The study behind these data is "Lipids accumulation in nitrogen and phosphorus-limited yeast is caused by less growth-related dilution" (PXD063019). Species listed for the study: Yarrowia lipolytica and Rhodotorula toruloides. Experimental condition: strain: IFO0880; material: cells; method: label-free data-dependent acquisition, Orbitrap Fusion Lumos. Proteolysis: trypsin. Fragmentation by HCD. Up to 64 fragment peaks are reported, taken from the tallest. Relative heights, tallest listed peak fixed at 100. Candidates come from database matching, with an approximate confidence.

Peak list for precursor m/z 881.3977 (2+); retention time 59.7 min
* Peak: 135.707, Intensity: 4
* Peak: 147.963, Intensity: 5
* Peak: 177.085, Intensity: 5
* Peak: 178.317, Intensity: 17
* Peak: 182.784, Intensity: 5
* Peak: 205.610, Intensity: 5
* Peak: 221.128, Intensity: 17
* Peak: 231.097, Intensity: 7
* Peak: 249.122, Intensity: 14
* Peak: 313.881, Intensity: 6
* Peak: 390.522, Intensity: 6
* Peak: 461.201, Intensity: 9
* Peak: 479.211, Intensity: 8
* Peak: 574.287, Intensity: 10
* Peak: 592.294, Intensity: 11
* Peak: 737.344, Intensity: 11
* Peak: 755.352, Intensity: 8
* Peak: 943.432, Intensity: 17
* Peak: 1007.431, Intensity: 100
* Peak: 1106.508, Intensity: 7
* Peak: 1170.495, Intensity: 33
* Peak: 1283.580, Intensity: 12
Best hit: TFTELYPM[Oxidation]DDSELGK
Estimated confidence: good, 90%
Chemical formula: C77H116N16O29S
Theoretical neutral mass: 1760.7815 Da
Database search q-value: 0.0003
Neutral mass: 1760.781 Da
Interpreted peaks:
a2 221.128
int(TE) 231.097
b2 249.122
b4-H2O 461.201
b4 479.211
b5-H2O 574.287
b5 592.294
b6-H2O 737.344
b6 755.352
y9-CH4SO 943.432
y9 1007.431
y10 1170.495
y11 1283.580